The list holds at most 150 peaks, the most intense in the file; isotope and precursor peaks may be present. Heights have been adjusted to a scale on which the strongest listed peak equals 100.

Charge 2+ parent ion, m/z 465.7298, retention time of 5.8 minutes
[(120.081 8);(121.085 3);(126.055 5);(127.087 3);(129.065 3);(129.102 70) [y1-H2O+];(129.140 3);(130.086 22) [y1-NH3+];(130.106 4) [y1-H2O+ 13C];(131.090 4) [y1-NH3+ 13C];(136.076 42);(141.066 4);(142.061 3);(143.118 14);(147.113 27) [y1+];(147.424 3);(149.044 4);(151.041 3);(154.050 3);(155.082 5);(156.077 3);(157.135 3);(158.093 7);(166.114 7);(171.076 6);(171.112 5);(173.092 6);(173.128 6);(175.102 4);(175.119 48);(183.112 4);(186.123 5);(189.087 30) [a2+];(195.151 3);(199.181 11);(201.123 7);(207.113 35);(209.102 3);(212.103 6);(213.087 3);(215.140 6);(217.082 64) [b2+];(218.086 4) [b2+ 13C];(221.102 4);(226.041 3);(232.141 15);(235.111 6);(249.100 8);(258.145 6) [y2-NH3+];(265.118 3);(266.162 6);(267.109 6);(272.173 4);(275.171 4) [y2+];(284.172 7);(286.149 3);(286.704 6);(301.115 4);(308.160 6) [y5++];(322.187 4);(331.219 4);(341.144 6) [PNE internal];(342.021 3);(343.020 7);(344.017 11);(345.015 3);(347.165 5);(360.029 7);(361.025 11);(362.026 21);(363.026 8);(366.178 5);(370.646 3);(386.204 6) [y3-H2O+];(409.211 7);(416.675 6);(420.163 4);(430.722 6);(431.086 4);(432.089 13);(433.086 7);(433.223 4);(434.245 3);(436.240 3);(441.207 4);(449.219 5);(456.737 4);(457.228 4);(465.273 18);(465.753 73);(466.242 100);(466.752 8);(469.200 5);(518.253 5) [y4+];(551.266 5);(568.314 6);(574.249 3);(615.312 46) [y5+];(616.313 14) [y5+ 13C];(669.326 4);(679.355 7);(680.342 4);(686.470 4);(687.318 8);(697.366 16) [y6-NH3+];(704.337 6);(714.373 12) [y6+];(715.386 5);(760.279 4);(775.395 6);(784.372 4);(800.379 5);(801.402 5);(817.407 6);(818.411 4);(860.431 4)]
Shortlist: {"SEVPNEQK": "98%"}
Elemental formula: C38H63N11O16
Calculated mass: 929.4454 Da
Mass error: -0.4 ppm
Intensity explained: 30%
Bonds covered: 5 of 7
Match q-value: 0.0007
Precursor neutral mass: 929.445 Da

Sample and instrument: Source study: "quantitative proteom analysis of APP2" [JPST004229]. The sample was prepared from Arabidopsis thaliana. Protease: trypsin. Setup: Orbitrap Exploris 480, HCD.